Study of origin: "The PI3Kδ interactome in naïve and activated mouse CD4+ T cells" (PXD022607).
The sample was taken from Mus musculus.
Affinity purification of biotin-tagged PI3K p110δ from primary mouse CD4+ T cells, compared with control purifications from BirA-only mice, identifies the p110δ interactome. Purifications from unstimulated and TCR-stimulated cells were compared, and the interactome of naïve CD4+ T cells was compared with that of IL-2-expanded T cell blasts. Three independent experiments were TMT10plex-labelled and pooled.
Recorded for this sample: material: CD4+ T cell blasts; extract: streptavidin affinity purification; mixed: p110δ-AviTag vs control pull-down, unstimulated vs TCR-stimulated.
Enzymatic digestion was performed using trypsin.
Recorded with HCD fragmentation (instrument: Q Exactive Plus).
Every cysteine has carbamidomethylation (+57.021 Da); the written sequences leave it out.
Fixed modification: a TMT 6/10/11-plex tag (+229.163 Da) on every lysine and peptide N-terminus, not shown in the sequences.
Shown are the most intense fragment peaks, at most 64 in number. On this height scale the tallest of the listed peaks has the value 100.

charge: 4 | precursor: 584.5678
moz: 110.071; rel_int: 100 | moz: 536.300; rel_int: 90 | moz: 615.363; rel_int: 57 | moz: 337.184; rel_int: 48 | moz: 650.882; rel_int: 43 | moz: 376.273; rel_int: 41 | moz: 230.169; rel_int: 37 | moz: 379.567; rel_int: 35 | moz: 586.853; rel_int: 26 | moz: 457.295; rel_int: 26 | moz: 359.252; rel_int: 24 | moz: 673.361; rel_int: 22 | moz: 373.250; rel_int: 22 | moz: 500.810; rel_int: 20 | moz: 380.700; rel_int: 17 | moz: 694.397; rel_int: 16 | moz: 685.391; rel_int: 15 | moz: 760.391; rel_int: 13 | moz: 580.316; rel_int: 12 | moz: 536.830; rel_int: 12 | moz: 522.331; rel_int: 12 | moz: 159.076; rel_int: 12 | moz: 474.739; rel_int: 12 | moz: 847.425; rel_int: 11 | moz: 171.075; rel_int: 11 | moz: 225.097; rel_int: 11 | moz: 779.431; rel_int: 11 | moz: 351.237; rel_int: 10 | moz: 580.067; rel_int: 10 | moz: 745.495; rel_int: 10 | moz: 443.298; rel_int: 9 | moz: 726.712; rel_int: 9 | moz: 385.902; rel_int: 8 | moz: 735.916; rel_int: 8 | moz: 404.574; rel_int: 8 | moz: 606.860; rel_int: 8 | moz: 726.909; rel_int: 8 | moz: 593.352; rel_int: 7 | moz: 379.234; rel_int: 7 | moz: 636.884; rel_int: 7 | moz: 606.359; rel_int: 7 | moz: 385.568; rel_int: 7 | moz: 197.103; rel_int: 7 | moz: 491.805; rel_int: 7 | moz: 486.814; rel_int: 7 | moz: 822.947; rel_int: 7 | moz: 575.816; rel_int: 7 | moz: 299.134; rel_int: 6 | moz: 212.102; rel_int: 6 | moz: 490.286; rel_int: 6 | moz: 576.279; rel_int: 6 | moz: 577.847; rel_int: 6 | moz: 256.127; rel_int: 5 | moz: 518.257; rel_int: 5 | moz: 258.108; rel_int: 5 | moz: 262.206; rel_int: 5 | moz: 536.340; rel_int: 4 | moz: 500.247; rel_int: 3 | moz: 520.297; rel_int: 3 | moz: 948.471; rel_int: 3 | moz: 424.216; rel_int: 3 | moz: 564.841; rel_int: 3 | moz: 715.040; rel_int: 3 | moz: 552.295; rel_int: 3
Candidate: KGTPASATGASTSSHCK, probability 99%
Mods: only the fixed ones; Explained intensity: 75%; Cleavages seen: 12 of 16; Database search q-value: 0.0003; Residues whose order the peaks leave open: K1-T3, P4-A5, A7-T8
Fragment matches:
moz: 110.071; rel_int: 100; assignment: imm H | moz: 536.300; rel_int: 90; assignment: y2 | moz: 615.363; rel_int: 57; assignment: b9(2+) | moz: 337.184; rel_int: 48; assignment: y3(2+) | moz: 650.882; rel_int: 43; assignment: b10(2+) | moz: 376.273; rel_int: 41; assignment: y1 | moz: 230.169; rel_int: 37; assignment: tag ion | moz: 379.567; rel_int: 35; assignment: n/a | moz: 586.853; rel_int: 26; assignment: b8(2+) | moz: 457.295; rel_int: 26; assignment: b5(2+) | moz: 359.252; rel_int: 24; assignment: n/a | moz: 673.361; rel_int: 22; assignment: y3 | moz: 373.250; rel_int: 22; assignment: b3(2+) | moz: 500.810; rel_int: 20; assignment: b6(2+) | moz: 380.700; rel_int: 17; assignment: y4(2+) | moz: 694.397; rel_int: 16; assignment: b11(2+) | moz: 685.391; rel_int: 15; assignment: b11-H2O(2+) | moz: 760.391; rel_int: 13; assignment: y4 | moz: 580.316; rel_int: 12; assignment: precursor-NH3(4+) | moz: 536.830; rel_int: 12; assignment: n/a | moz: 522.331; rel_int: 12; assignment: n/a | moz: 159.076; rel_int: 12; assignment: internal-GT | moz: 474.739; rel_int: 12; assignment: y6(2+) | moz: 847.425; rel_int: 11; assignment: y5 | moz: 171.075; rel_int: 11; assignment: n/a | moz: 225.097; rel_int: 11; assignment: internal-SH | moz: 779.431; rel_int: 11; assignment: b13-H2O(2+) | moz: 351.237; rel_int: 10; assignment: n/a | moz: 580.067; rel_int: 10; assignment: precursor-H2O(4+) | moz: 745.495; rel_int: 10; assignment: b3 | moz: 443.298; rel_int: 9; assignment: n/a | moz: 726.712; rel_int: 9; assignment: n/a | moz: 385.902; rel_int: 8; assignment: n/a | moz: 735.916; rel_int: 8; assignment: b12-H2O(2+) | moz: 404.574; rel_int: 8; assignment: n/a | moz: 606.860; rel_int: 8; assignment: b9-H2O(2+)+i | moz: 726.909; rel_int: 8; assignment: n/a | moz: 593.352; rel_int: 7; assignment: n/a | moz: 379.234; rel_int: 7; assignment: n/a | moz: 636.884; rel_int: 7; assignment: n/a | moz: 606.359; rel_int: 7; assignment: b9-H2O(2+) | moz: 385.568; rel_int: 7; assignment: n/a | moz: 197.103; rel_int: 7; assignment: internal-SH-CO | moz: 491.805; rel_int: 7; assignment: b6-H2O(2+) | moz: 486.814; rel_int: 7; assignment: n/a | moz: 822.947; rel_int: 7; assignment: b14-H2O(2+) | moz: 575.816; rel_int: 7; assignment: n/a | moz: 299.134; rel_int: 6; assignment: n/a | moz: 212.102; rel_int: 6; assignment: n/a | moz: 490.286; rel_int: 6; assignment: n/a | moz: 576.279; rel_int: 6; assignment: n/a | moz: 577.847; rel_int: 6; assignment: b8-H2O(2+) | moz: 256.127; rel_int: 5; assignment: internal-GTP | moz: 518.257; rel_int: 5; assignment: y7(2+) | moz: 258.108; rel_int: 5; assignment: n/a | moz: 262.206; rel_int: 5; assignment: n/a | moz: 536.340; rel_int: 4; assignment: n/a | moz: 500.247; rel_int: 3; assignment: n/a | moz: 520.297; rel_int: 3; assignment: n/a | moz: 948.471; rel_int: 3; assignment: y6 | moz: 424.216; rel_int: 3; assignment: y5(2+) | moz: 564.841; rel_int: 3; assignment: n/a | moz: 715.040; rel_int: 3; assignment: n/a | moz: 552.295; rel_int: 3; assignment: n/a